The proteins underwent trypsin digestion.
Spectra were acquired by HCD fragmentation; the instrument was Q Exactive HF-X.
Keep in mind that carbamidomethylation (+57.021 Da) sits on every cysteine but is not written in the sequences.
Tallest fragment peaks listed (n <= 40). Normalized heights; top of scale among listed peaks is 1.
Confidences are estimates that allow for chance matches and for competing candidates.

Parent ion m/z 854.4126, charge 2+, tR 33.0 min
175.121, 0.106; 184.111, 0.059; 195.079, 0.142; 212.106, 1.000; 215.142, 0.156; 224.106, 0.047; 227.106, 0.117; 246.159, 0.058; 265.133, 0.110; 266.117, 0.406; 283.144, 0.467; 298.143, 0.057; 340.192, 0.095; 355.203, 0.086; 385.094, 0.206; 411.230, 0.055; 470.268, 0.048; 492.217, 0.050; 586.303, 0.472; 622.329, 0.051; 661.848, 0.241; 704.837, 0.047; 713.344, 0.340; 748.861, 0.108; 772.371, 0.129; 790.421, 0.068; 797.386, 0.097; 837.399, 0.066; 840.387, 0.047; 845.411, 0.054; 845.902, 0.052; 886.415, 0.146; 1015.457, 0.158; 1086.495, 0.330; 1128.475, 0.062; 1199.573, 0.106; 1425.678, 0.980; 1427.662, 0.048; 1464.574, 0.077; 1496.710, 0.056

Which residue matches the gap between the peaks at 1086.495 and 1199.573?
Delta = 113.078; match: leucine or isoleucine (L/I) (residue mass 113.084).

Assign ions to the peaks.
175.121 y1 | 586.303 y5 | 772.371 y7 | 886.415 y8 | 1015.457 y9 | 1086.495 y10 | 1199.573 y11 | 1425.678 y13 | 713.344 y13++ | 1496.710 y14 | 748.861 y14++ | 797.386 y15++ | 212.106 b2 | 283.144 b3 | 622.329 b6 | 195.079 b2-NH3 | 265.133 b3-H2O | 266.117 b3-NH3 | 492.217 b5-NH3 | 184.111 a2 | 845.411 p-H2O++ | 845.902 p-NH3++ | 227.106 PE internal | 298.143 APE internal | 340.192 PEI internal | 411.230 APEI internal

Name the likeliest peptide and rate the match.
NPAPEIAENGEPGQER
Probability correct: 0.99

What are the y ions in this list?
y1, y5, y7, y8, y9, y10, y11, y13, y14 and y15.

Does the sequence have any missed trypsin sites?
There are none.

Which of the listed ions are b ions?
b2, b3 and b6.

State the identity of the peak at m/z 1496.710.
You are looking at y14 at m/z 1496.710, which corresponds to the last 14 residues (APEIAENGEPGQER), charge 1+.